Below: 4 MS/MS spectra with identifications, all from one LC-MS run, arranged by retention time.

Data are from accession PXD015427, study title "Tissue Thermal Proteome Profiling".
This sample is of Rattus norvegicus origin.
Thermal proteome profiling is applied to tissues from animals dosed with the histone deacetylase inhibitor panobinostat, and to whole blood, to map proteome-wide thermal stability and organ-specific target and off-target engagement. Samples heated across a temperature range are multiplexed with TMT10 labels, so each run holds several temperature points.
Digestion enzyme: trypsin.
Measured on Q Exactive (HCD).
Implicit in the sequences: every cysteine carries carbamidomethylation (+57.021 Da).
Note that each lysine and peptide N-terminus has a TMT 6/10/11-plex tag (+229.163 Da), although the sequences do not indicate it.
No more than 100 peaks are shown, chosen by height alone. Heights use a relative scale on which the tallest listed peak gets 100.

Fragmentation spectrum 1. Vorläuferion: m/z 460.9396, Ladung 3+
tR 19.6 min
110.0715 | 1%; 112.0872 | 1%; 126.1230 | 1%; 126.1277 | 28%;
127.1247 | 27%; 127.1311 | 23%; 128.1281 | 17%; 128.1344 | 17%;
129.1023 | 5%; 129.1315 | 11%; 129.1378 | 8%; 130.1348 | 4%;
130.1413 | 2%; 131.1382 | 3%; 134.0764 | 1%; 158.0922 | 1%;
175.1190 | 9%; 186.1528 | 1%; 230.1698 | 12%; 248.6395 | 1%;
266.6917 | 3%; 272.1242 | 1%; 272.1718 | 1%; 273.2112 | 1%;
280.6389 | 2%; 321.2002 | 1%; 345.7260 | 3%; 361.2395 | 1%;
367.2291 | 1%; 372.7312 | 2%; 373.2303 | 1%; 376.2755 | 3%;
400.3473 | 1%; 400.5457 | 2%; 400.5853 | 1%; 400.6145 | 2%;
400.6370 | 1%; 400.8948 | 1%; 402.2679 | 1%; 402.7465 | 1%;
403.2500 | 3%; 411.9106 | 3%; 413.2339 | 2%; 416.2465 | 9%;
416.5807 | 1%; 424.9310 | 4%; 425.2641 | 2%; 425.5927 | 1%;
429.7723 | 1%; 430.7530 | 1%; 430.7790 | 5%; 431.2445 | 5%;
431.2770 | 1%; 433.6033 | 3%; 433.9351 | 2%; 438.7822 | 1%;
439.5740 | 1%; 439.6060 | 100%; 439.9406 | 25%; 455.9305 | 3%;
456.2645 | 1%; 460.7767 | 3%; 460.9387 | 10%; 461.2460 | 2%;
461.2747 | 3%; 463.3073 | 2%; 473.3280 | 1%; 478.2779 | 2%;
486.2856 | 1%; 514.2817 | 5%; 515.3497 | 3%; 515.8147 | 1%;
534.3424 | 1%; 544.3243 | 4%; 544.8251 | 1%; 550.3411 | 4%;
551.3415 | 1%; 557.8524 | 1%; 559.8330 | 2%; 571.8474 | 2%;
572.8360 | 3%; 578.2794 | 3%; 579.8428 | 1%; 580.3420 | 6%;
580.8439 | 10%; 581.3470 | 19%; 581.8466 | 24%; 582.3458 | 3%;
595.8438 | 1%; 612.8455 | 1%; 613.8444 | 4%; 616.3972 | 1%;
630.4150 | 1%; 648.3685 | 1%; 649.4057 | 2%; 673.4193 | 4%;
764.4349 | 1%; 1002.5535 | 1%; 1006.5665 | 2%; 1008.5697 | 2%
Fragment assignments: {"175.1190": "y1", "266.6917": "y2^2", "345.7260": "y4^2", "402.2679": "y5^2", "431.2445": "b3", "578.2794": "b4", "158.0922": "y1-NH3", "515.3497": "y2-NH3", "616.3972": "y3-NH3", "673.4193": "y4-NH3", "413.2339": "b3-H2O", "514.2817": "b4-CH4SO", "403.2500": "a3", "439.6060": "prec-CH4SO^3", "460.9387": "prec^3", "112.0872": "immonium R-NH3", "230.1698": "intact tag", "126.1230": "reporter", "126.1277": "reporter", "127.1247": "reporter", "127.1311": "reporter", "128.1281": "reporter", "128.1344": "reporter", "129.1315": "reporter", "129.1378": "reporter", "130.1348": "reporter", "130.1413": "reporter", "131.1382": "reporter", "439.9406": "prec-CH4SO^3 isotope", "461.2747": "prec^3 isotope"}
Candidate peptides:
#1 GGSM(+15.99)LGTKR (good)
Calculated mass: 1379.7961 Da | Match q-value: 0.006

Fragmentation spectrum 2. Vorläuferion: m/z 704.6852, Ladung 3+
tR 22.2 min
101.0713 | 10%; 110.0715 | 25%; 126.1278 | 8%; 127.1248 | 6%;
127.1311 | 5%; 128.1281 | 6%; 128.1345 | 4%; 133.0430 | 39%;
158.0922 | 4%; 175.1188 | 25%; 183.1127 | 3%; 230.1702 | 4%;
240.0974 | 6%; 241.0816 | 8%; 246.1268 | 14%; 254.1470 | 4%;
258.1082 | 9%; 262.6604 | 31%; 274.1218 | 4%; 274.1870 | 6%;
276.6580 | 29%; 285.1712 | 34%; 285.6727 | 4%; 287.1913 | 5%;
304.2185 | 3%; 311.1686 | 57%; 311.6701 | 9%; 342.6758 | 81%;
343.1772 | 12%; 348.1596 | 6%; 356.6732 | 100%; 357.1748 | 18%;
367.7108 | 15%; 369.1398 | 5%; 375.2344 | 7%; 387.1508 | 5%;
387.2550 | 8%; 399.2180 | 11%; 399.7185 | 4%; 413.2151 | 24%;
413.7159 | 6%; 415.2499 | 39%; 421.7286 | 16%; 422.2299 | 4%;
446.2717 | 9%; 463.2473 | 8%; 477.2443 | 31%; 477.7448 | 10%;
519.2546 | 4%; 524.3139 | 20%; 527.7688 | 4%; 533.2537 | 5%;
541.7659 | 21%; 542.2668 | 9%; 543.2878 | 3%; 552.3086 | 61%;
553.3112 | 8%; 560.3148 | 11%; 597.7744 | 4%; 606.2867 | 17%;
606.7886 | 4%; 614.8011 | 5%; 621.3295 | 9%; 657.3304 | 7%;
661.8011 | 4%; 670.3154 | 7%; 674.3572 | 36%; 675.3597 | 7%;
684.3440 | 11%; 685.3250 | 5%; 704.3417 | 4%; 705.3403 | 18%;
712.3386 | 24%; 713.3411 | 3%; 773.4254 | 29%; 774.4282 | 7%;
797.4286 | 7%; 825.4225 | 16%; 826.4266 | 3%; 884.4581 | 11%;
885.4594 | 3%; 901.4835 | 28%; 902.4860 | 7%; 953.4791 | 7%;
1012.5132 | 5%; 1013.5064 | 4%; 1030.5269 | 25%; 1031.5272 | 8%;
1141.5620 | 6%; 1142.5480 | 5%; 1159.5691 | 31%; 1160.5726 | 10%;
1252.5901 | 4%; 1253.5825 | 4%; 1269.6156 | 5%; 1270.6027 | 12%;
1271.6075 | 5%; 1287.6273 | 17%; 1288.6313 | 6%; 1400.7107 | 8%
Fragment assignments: {"175.1188": "y1", "274.1870": "y2", "375.2344": "y3", "446.2717": "y4", "560.3148": "y5", "674.3572": "y6", "773.4254": "y7", "901.4835": "y8", "1030.5269": "y9", "1159.5691": "y10", "1287.6273": "y11", "1400.7107": "y12", "287.1913": "b1", "415.2499": "b2", "552.3086": "b3", "276.6580": "b3^2", "712.3386": "b4", "356.6732": "b4^2", "825.4225": "b5", "413.2151": "b5^2", "953.4791": "b6", "477.2443": "b6^2", "541.7659": "b7^2", "606.2867": "b8^2", "670.3154": "b9^2", "158.0922": "y1-NH3", "543.2878": "y5-NH3", "657.3304": "y6-NH3", "884.4581": "y8-NH3", "1012.5132": "y9-H2O", "1141.5620": "y10-H2O", "1142.5480": "y10-NH3", "1269.6156": "y11-H2O", "1270.6027": "y11-NH3", "348.1596": "b4-NH3^2", "533.2537": "b7-NH3^2", "597.7744": "b8-NH3^2", "661.8011": "b9-NH3^2", "387.2550": "a2", "524.3139": "a3", "684.3440": "a4", "797.4286": "a5", "240.0974": "int. QE-H2O", "246.1268": "int. CL-CO", "258.1082": "int. QE", "274.1218": "int. CL", "357.1748": "int. EQV", "369.1398": "int. QEE-H2O", "387.1508": "int. QEE", "101.0713": "immonium Q", "110.0715": "immonium H", "133.0430": "immonium C(cam)", "230.1702": "intact tag", "126.1278": "reporter", "127.1248": "reporter", "127.1311": "reporter", "128.1281": "reporter", "128.1345": "reporter", "413.7159": "b5^2 isotope", "477.7448": "b6^2 isotope", "542.2668": "b7^2 isotope", "553.3112": "b3 isotope", "606.7886": "b8^2 isotope", "675.3597": "y6 isotope", "713.3411": "b4 isotope", "774.4282": "y7 isotope", "826.4266": "b5 isotope", "885.4594": "y8-NH3 isotope", "902.4860": "y8 isotope", "1031.5272": "y9 isotope", "1160.5726": "y10 isotope", "1271.6075": "y11-NH3 isotope", "1288.6313": "y11 isotope"}
Candidate peptides:
#1 GQHCLQEEQVNNATVR (firm)
Calculated mass: 2111.0381 Da | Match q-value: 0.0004

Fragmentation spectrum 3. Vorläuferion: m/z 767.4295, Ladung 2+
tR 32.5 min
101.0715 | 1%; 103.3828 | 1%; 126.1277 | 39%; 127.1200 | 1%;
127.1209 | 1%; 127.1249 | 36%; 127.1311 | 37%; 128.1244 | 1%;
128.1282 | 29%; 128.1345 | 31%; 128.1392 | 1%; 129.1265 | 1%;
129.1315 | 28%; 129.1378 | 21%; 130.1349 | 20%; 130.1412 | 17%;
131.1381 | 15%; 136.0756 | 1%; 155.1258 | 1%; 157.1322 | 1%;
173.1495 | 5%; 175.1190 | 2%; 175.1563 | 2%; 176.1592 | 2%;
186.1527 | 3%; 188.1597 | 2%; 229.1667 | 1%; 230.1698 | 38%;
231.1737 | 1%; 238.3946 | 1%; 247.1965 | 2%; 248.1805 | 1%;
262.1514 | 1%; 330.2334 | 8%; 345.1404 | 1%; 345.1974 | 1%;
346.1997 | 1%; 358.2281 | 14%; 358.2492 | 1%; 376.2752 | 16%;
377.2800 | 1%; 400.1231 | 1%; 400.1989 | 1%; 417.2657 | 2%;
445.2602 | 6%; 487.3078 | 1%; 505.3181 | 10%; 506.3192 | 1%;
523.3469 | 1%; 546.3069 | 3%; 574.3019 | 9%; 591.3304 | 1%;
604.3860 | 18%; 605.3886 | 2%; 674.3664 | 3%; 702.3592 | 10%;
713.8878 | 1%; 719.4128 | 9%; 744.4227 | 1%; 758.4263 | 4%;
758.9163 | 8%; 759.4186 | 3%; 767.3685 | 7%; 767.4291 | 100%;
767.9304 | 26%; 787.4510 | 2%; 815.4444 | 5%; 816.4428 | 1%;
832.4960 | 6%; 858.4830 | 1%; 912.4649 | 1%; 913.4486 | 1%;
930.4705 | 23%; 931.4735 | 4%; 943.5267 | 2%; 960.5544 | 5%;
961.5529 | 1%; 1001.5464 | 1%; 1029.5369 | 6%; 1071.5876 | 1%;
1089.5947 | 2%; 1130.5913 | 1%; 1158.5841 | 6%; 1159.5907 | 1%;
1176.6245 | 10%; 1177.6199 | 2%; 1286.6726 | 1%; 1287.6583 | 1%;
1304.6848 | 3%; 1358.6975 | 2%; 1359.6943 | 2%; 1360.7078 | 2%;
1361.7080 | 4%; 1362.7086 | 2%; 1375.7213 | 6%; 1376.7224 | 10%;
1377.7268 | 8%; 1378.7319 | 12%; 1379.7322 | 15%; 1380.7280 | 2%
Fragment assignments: {"376.2752": "y1", "505.3181": "y2", "604.3860": "y3", "719.4128": "y4", "832.4960": "y5", "960.5544": "y6", "1089.5947": "y7", "1176.6245": "y8", "358.2281": "b1", "445.2602": "b2", "574.3019": "b3", "702.3592": "b4", "815.4444": "b5", "930.4705": "b6", "1029.5369": "b7", "1158.5841": "b8", "487.3078": "y2-H2O", "943.5267": "y6-NH3", "1071.5876": "y7-H2O", "912.4649": "b6-H2O", "913.4486": "b6-NH3", "330.2334": "a1", "417.2657": "a2", "546.3069": "a3", "674.3664": "a4", "787.4510": "a5", "1001.5464": "a7", "1130.5913": "a8", "758.4263": "prec-H2O^2", "758.9163": "prec-NH3^2", "767.4291": "prec^2", "345.1404": "int. SEQ", "101.0715": "immonium Q", "230.1698": "intact tag", "126.1277": "reporter", "127.1200": "reporter", "127.1209": "reporter", "127.1249": "reporter", "127.1311": "reporter", "128.1244": "reporter", "128.1282": "reporter", "128.1345": "reporter", "128.1392": "reporter", "129.1265": "reporter", "129.1315": "reporter", "129.1378": "reporter", "130.1349": "reporter", "130.1412": "reporter", "131.1381": "reporter", "231.1737": "intact tag isotope", "377.2800": "y1 isotope", "506.3192": "y2 isotope", "605.3886": "y3 isotope", "759.4186": "prec-NH3^2 isotope", "767.9304": "prec^2 isotope", "816.4428": "b5 isotope", "931.4735": "b6 isotope", "961.5529": "y6 isotope", "1159.5907": "b8 isotope", "1177.6199": "y8 isotope"}
Candidate peptides:
#1 QSEQLDVEK (firm)
Calculated mass: 1532.8452 Da | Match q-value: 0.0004

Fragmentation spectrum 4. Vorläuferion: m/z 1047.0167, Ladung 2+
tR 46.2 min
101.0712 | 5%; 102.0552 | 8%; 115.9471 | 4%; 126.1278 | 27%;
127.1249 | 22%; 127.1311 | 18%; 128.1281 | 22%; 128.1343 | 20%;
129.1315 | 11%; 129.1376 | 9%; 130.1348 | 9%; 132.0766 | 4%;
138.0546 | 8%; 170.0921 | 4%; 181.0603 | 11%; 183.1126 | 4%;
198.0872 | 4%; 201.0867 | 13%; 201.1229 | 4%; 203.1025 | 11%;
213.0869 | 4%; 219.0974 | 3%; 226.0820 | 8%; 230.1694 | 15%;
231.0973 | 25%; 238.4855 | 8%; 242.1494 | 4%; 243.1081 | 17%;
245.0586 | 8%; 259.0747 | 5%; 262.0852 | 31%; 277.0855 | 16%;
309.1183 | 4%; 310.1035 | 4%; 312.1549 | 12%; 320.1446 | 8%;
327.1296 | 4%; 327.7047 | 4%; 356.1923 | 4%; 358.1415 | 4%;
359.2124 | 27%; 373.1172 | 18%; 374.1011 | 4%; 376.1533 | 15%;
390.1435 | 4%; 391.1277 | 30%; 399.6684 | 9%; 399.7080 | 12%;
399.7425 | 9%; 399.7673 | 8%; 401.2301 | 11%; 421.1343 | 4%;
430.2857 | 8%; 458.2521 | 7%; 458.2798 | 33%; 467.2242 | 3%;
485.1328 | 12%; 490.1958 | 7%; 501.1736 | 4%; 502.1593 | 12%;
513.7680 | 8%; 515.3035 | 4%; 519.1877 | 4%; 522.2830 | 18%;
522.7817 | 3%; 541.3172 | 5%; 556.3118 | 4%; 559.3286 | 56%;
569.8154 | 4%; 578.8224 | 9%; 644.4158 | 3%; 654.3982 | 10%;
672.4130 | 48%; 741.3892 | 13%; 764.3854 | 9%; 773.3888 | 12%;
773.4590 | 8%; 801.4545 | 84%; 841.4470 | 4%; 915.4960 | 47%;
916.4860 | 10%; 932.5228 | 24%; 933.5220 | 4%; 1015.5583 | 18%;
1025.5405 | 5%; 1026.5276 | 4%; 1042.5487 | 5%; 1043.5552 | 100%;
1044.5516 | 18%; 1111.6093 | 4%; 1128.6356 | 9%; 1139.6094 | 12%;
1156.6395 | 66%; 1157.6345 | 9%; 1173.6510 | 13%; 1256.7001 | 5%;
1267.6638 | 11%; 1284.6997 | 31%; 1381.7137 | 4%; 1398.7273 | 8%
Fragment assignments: {"219.0974": "y2", "320.1446": "y3", "359.2124": "b1", "458.2798": "b2", "559.3286": "b3", "672.4130": "b4", "801.4545": "b5", "915.4960": "b6", "1043.5552": "b7", "1156.6395": "b8", "1284.6997": "b9", "201.0867": "y2-H2O", "541.3172": "b3-H2O", "654.3982": "b4-H2O", "1025.5405": "b7-H2O", "1026.5276": "b7-NH3", "1139.6094": "b8-NH3", "1267.6638": "b9-NH3", "1381.7137": "b10-NH3", "430.2857": "a2", "644.4158": "a4", "773.4590": "a5", "1015.5583": "a7", "1256.7001": "a9", "183.1126": "int. VT-H2O", "201.1229": "int. VT", "203.1025": "int. TE-CO", "213.0869": "int. TE-H2O", "231.0973": "int. TE", "242.1494": "int. QL", "243.1081": "int. NQ", "259.0747": "int. M(+15.99)E-H2O", "262.0852": "int. NM(+15.99)", "277.0855": "int. M(+15.99)E", "356.1923": "int. NQL", "358.1415": "int. M(+15.99)EV-H2O", "373.1172": "int. NM(+15.99)E-H2O", "376.1533": "int. M(+15.99)EV", "390.1435": "int. QNM(+15.99)", "391.1277": "int. NM(+15.99)E", "490.1958": "int. NM(+15.99)EV", "519.1877": "int. QNM(+15.99)E", "101.0712": "immonium Q", "102.0552": "immonium E", "230.1694": "intact tag", "126.1278": "reporter", "127.1249": "reporter", "127.1311": "reporter", "128.1281": "reporter", "128.1343": "reporter", "129.1315": "reporter", "129.1376": "reporter", "130.1348": "reporter", "1044.5516": "b7 isotope", "1157.6345": "b8 isotope"}
Candidate peptides:
#1 EVTLENQLQNM(+15.99)EVTEA (firm)
Calculated mass: 2092.0197 Da | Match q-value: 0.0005